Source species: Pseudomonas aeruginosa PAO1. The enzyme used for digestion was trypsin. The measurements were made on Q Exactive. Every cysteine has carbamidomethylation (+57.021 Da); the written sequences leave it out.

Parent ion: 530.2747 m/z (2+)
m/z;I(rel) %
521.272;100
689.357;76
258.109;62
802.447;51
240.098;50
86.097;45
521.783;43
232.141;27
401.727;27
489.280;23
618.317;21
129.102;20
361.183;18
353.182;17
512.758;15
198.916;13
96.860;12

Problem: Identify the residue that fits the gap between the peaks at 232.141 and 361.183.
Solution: With a residue mass of 129.043, glutamate (E) matches the gap of 129.042.

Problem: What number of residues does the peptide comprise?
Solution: 9 amino acid residues.

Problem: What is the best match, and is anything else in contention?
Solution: EQLAEKEGR - 99%

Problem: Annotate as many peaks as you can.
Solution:
ion	m/z
L/I immonium	86.097
y2	232.141
b2-H2O	240.098
b2	258.109
b3-H2O	353.182
y3	361.183
y7^2	401.727
y4	489.280
prec-H2O^2	521.272
y5	618.317
y6	689.357
y7	802.447

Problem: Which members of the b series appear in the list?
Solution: b2.

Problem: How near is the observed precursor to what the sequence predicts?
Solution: The error is -0.7 ppm, given a calculated m/z of 530.2751.